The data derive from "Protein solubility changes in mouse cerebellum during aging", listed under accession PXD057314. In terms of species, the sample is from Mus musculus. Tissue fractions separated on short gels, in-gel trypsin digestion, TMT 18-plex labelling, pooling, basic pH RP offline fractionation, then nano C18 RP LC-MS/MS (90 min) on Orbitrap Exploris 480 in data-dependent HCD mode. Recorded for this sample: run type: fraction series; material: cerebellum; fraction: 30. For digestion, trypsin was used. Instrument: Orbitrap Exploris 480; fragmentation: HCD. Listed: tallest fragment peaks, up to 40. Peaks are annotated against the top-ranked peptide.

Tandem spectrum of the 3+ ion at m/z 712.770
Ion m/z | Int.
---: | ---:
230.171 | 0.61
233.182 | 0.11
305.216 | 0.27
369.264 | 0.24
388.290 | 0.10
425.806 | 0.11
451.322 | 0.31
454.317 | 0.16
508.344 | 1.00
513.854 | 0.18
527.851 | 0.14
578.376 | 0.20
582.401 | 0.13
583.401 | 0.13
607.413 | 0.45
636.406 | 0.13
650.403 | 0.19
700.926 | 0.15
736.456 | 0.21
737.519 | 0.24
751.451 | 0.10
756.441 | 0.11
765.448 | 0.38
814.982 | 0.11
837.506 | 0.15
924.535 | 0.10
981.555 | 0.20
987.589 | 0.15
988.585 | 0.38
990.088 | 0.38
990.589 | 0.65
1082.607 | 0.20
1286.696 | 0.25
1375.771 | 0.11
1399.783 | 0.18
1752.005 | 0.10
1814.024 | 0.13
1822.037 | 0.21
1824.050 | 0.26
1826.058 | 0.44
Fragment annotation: 451.322 = y1 | 508.344 = y2 | 607.413 = y3 | 736.456 = y4 | 837.506 = y5 | 924.535 = y6 | 981.555 = y7 | 1082.607 = y8 | 1286.696 = y10 | 1399.783 = y11 | 737.519 = b1 | 369.264 = b1^2+ | 425.806 = b2^2+ | 454.317 = b3^2+ | 527.851 = b4^2+ | 578.376 = b5^2+ | 650.403 = b7^2+ | 700.926 = b8^2+ | 765.448 = b9^2+ | 814.982 = b10^2+ | 756.441 = b9-18^2+ | 305.216 = intact tag
Candidate peptides:
* (tmtpro)-K(tmtpro)IGFTGSTEVGK(tmtpro) (confidence 99%)
Mods: a TMTpro tag on the N-terminus, a TMTpro tag on K1 and a TMTpro tag on K12
Theoretical neutral mass: 2135.2772 Da
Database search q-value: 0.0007
Organism: Mus musculus
Precursor neutral mass: 2135.288 Da
Order not fixed by the main ion series: none